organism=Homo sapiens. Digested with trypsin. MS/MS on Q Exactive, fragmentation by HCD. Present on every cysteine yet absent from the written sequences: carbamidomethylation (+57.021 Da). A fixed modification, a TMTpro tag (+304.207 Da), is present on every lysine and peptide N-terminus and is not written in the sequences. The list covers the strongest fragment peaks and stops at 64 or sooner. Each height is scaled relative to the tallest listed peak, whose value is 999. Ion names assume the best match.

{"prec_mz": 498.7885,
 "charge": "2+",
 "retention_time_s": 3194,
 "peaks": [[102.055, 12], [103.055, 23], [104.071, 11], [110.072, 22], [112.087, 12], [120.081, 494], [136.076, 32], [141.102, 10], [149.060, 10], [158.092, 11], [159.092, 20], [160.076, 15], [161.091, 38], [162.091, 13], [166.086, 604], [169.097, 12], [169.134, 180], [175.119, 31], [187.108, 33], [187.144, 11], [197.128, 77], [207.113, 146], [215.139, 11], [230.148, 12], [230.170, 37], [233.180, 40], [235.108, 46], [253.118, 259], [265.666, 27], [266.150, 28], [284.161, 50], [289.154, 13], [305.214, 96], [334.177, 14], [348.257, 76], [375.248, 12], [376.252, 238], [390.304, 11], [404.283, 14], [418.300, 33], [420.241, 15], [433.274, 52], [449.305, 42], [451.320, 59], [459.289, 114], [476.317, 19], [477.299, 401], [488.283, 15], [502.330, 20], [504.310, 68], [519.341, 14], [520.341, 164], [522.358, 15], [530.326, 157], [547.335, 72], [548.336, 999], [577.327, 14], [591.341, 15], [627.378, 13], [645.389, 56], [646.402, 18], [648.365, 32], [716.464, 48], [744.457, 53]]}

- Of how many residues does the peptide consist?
  7 residues.

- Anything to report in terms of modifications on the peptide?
  None.

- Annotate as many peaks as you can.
  120.081 = F immonium, 141.102 = internal-AP-28, 166.086 = y1, 169.097 = internal-AP, 169.134 = internal-PV-28, 187.108 = internal-VS, 197.128 = internal-PV, 235.108 = y2-18, 253.118 = y2, 266.150 = internal-PVS-18, 284.161 = internal-PVS, 305.214 = cleaved tag, 334.177 = y3-18, 348.257 = a1, 376.252 = b1, 449.305 = a2, 459.289 = b2-18, 477.299 = b2, 520.341 = a3, 530.326 = b3-18, 548.336 = b3, 627.378 = b4-18, 645.389 = b4, 716.464 = a5, 744.457 = b5

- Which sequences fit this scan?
  ATAPVSF, 99%

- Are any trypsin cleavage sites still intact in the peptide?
  Zero missed sites.

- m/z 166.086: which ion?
  The annotation at m/z 166.086 is y1, which stands for the last residue (F), charge 1+.

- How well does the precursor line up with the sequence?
  The calculated m/z comes out at 498.7879, for an error of +1.2 ppm.